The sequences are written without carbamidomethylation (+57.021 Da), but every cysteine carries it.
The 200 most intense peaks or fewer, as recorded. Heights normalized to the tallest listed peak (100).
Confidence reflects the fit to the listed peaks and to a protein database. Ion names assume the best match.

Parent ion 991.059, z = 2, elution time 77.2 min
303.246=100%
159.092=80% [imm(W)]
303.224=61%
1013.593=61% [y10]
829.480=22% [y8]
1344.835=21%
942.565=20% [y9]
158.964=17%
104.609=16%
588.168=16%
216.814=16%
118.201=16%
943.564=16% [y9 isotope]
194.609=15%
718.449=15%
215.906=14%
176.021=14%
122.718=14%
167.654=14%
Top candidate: VLWLDQNVAIAVDQIVGK (prob. 0.60); alternatively anything else (prob. 0.40)
Neutral mass: 1980.103 Da

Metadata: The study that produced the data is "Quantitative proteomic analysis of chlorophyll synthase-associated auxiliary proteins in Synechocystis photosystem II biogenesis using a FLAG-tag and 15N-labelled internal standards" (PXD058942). Sample from Synechocystis sp. PCC 6803. Sample details: strain: FLAG-ChlG/ΔchlG/ΔhliC; genotype: FLAG-tagged ChlG, chlG deletion, hliC knockout; material: thylakoid membranes; treatment: high light (300 µmol photons m-2 s-1); time: 2 h high light; medium: BG11; extract: anti-FLAG pulldown of FLAG-ChlG complexes. Proteins were subjected to digestion with trypsin. Instrument used: Q Exactive HF.